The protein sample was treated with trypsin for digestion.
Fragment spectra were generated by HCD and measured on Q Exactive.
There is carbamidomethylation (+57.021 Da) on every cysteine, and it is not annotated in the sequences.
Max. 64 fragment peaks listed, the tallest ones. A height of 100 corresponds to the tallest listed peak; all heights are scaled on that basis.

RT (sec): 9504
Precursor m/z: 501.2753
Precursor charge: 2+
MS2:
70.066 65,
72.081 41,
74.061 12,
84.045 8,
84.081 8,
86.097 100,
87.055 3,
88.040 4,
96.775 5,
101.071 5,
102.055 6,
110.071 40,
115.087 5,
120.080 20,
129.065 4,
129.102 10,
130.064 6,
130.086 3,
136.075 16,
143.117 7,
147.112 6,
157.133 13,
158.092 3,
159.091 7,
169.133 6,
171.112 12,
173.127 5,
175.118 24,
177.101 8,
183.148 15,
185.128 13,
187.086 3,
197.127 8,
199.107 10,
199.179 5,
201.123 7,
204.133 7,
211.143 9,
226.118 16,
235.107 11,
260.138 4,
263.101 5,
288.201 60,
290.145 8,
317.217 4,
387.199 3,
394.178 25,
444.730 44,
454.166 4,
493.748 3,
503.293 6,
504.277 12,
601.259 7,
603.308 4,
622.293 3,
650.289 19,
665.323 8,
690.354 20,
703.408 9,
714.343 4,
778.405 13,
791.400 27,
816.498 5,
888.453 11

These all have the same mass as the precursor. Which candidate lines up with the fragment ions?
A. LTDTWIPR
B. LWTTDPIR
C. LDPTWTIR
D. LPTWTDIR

Result: D, LPTWTDIR. Ion matches (b and y): 3 for A, 5 for B, 5 for C and 9 for D.

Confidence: 0.99
Matched peaks: imm P at 70.066, imm T at 74.061, imm L/I at 86.097, imm D at 88.040, y1-NH3 at 158.092, imm W at 159.091, int. PT-CO at 171.112, y1 at 175.118, a2 at 183.148, int. PT at 199.107, b2 at 211.143, y2 at 288.201, y6-H2O++ at 387.199, y7++ at 444.730, y4 at 504.277, int. PTWTD at 601.259, y5 at 690.354, b6 at 714.343, y6 at 791.400, y7 at 888.453